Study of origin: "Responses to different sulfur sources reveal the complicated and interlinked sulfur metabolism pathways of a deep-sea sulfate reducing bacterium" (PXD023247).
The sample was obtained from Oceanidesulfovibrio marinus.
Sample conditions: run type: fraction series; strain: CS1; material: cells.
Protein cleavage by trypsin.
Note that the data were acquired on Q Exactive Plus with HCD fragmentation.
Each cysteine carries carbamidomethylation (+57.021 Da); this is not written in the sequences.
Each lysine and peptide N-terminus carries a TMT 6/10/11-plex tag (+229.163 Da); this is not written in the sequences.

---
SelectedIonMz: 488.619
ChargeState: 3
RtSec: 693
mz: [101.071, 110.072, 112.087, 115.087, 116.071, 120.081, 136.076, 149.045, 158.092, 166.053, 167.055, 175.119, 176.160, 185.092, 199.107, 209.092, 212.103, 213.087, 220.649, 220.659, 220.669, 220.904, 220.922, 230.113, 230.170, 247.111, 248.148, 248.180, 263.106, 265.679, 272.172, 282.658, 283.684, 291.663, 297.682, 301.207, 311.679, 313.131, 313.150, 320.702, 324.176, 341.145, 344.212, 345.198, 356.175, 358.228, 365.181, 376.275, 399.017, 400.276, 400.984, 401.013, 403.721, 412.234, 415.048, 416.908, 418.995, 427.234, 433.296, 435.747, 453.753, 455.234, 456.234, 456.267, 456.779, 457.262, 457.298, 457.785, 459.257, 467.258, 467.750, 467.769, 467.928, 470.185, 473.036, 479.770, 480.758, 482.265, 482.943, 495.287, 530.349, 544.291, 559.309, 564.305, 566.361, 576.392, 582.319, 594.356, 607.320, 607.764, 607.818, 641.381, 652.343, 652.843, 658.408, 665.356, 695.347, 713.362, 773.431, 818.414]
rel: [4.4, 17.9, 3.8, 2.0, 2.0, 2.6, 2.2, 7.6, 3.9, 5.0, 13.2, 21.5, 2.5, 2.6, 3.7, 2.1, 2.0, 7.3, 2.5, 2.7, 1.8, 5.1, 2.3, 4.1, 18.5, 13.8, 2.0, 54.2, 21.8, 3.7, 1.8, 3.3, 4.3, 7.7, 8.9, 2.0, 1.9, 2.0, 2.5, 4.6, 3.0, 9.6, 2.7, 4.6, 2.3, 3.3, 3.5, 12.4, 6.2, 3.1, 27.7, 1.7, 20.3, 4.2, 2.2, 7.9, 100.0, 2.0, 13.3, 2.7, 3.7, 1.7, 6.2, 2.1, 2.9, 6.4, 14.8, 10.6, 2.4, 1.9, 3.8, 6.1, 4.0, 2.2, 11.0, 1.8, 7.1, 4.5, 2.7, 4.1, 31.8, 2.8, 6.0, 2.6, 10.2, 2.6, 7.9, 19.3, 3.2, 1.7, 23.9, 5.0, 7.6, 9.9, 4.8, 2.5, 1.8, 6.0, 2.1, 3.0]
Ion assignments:
m/z 376.275: y1
m/z 433.296: y2
m/z 530.349: y3
m/z 265.679: y3++
m/z 658.408: y4
m/z 773.431: y5
m/z 435.747: y6++
m/z 582.319: y9++
m/z 301.207: b1
m/z 400.276: b2
m/z 457.298: b3
m/z 594.356: b4
m/z 297.682: b4++
m/z 403.721: b6++
m/z 467.750: b7++
m/z 641.381: y4-NH3
m/z 427.234: y6-NH3++
m/z 566.361: a4
m/z 482.943: p-NH3+++
m/z 341.145: int(PDQ)
m/z 101.071: imm. Q
m/z 110.072: imm. H
m/z 230.170: cleaved tag
Call: AVGHPDQPGK
Assignment confidence: very strong
Formula: C59[13C]8H108N16[15N]2O18
Monoisotopic mass: 1462.8298 Da
Cleavages seen: 9 of 9
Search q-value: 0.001